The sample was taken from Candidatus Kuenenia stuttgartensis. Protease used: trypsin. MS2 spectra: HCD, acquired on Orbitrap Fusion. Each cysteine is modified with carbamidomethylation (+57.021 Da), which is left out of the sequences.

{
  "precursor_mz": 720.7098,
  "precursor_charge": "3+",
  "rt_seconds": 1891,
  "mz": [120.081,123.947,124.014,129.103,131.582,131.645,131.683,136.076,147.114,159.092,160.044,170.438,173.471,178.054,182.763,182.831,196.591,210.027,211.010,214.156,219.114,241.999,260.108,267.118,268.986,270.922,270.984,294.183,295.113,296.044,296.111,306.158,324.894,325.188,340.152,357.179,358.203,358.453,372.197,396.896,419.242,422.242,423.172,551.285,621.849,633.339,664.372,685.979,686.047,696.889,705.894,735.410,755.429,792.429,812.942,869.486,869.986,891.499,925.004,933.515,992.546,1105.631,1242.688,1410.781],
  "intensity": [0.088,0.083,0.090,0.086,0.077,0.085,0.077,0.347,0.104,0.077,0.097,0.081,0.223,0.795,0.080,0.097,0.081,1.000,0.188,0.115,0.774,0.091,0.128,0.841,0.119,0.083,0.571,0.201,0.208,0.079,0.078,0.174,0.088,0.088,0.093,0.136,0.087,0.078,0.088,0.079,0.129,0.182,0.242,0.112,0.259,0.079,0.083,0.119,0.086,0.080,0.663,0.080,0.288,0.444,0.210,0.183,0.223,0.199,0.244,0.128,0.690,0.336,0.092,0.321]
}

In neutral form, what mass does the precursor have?
Result 2159.108 Da; calc: (m/z − 1.00728) × 3.

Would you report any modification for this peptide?
No, none.

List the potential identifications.
YMQIDVPAHITVGALEGAFK - 99%

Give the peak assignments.
147.11: y1 | 294.18: y2 | 422.24: y4 | 551.29: y5 | 664.37: y6 | 735.41: y7 | 792.43: y8 | 891.50: y9 | 992.55: y10 | 1105.63: y11 | 1242.69: y12 | 621.85: y12++ | 1410.78: y14 | 705.89: y14++ | 755.43: y15++ | 812.94: y16++ | 869.49: y17++ | 933.52: y18++ | 295.11: b2 | 423.17: b3 | 129.10: y1-H2O | 696.89: y14-H2O++ | 925.00: y18-NH3++ | 267.12: a2 | 219.11: AF internal | 260.11: MQ internal | 306.16: PAH internal | 357.18: QID internal | 419.24: PAHI internal | 120.08: imm F | 136.08: imm Y | 869.99: y17++ iso1